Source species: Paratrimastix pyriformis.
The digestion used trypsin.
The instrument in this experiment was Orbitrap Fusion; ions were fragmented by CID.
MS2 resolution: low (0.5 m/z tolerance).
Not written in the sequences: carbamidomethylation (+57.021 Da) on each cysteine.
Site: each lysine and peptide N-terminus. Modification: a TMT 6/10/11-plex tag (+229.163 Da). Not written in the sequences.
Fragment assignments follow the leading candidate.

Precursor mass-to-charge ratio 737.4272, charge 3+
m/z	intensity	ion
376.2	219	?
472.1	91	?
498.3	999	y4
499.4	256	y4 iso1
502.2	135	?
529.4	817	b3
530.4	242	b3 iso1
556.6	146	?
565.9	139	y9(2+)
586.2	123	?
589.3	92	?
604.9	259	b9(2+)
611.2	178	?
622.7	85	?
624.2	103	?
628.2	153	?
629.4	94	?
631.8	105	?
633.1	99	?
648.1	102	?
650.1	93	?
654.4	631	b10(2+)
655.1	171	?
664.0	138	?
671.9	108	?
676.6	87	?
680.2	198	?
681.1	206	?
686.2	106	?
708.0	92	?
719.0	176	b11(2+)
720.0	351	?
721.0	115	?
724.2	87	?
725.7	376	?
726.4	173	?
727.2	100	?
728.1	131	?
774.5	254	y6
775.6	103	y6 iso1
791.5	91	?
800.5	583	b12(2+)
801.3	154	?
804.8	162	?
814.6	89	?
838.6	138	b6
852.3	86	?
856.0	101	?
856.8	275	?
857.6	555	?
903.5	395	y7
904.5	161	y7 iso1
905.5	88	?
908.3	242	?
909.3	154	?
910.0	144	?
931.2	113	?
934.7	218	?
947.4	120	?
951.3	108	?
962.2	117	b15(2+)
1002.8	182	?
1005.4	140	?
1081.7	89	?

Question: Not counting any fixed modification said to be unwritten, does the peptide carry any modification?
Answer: Negative.

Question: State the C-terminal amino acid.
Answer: That is arginine (R).

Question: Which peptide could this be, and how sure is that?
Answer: SLVPPDLEQVEYLPILR [99%]

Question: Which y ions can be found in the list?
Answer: y4, y6, y7 and y9.

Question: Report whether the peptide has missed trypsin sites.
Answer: Missed cleavages: none.

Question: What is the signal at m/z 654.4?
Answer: Assignment for m/z 654.4: b10(2+), i.e. the first 10 residues (SLVPPDLEQV), charge 2+.